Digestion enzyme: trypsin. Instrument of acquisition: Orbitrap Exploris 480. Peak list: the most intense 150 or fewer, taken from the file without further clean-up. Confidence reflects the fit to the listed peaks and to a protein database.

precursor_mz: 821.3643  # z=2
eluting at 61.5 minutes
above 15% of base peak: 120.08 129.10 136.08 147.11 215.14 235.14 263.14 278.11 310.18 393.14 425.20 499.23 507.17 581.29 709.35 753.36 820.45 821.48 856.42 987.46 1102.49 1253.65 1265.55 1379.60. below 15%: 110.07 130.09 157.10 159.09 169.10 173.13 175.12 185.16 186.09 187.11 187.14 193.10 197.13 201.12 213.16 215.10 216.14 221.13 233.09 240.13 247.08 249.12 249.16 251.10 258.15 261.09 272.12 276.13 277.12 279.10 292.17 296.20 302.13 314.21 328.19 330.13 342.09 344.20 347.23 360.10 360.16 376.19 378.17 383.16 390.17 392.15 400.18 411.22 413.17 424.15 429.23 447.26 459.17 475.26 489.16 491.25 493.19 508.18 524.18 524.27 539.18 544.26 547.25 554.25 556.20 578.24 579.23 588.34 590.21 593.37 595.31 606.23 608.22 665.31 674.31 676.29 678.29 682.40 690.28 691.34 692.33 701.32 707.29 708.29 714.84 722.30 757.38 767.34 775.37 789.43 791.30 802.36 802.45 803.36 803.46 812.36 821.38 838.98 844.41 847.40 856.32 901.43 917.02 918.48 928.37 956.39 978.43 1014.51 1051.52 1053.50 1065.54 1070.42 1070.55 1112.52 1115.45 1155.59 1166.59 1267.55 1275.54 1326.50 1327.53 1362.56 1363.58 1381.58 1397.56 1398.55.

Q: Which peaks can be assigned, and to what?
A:
120.08	immonium F
129.10	y1-H2O
130.09	y1-NH3
136.08	immonium Y
147.11	y1
157.10	internal GV
186.09	internal QG
187.11	internal VD-CO
215.10	internal VD
235.14	a2
247.08	internal DM
251.10	internal YD-CO
263.14	b2
272.12	internal GVD
276.13	internal FQ
278.11	internal YN
279.10	internal YD
292.17	y2-H2O
310.18	y2
360.16	b3-NH3
378.17	internal VDY
393.14	internal NYD
400.18	internal QGVD
425.20	y3
524.27	y4
556.20	internal YNYD
581.29	y5
691.34	y6-H2O
692.33	y6-NH3
709.35	y6
812.36	p-H2O(2+)
856.42	y7
987.46	y8
1102.49	y9
1265.55	y10
1362.56	y11-NH3
1379.60	y11

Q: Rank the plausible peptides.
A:
1) VYNYDMFQGVDYK - 99%